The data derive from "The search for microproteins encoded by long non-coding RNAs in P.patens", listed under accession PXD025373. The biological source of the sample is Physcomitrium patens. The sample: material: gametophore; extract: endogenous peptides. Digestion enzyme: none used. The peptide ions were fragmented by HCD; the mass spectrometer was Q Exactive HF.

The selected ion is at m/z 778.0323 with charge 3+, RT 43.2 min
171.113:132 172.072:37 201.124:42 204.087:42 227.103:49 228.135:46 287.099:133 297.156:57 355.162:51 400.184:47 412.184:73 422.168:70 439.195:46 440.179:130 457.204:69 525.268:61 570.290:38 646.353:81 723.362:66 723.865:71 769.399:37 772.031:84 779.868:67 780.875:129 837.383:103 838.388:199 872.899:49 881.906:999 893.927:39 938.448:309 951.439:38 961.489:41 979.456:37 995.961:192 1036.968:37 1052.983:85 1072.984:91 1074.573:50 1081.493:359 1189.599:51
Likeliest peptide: GLGNDISDDQQDIQRGKGMVDA (prob. 99%)
PTMs: none | Molecular formula: C93H154N30O38S | Error: -0.4 ppm | Backbone bonds with an ion: 11 of 21 | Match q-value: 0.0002
Fragment assignments: 961.49 = y9; 1074.57 = y10; 1189.60 = y11; 723.36 = y13++; 780.88 = y14++; 838.39 = y15++; 881.91 = y16++; 938.45 = y17++; 995.96 = y18++; 1052.98 = y19++; 1081.49 = y20++; 171.11 = b2; 228.14 = b3; 457.20 = b5; 570.29 = b6; 872.90 = y16-H2O++; 1072.98 = y20-NH3++; 439.20 = b5-H2O; 440.18 = b5-NH3; 772.03 = precursor-H2O+++; 172.07 = internal GN; 201.12 = internal IS; 287.10 = internal GND; 400.18 = internal LGND; 723.87 = y13++ isotope